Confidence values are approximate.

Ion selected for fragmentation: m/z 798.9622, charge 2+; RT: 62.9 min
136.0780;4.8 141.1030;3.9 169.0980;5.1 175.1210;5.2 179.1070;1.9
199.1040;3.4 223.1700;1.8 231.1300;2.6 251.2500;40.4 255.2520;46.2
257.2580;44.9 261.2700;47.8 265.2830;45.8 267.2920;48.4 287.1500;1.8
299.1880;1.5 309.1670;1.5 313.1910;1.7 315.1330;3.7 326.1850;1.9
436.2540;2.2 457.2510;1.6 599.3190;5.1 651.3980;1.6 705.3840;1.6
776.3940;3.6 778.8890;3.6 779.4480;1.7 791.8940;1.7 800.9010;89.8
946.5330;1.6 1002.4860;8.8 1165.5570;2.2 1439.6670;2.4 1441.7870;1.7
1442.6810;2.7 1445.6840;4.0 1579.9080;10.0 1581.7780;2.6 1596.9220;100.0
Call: [TMTpro]-NNATLQAEK[TMTpro] - 0.90
Formula: C56[13C]14H119N15[15N]4O22; Explained intensity: 19%; Backbone bonds with an ion: 3 of 8; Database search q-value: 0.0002; Order not shown by the fragments: N1-T4, A7-K9
Annotated peaks:
- y3, 651.40
- y4, 779.45
- b4, 705.38
- b6, 946.53
- prec, 1596.92

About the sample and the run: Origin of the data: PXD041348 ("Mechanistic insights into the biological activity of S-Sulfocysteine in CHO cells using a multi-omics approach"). The sample originates from Cricetulus griseus. Sample details: run type: fraction series; strain: CHO-K1 GS; material: cells; extract: tryptic peptides, high pH reversed-phase fraction; fraction: fraction 2. The enzyme used for digestion was trypsin. Run on timsTOF Pro.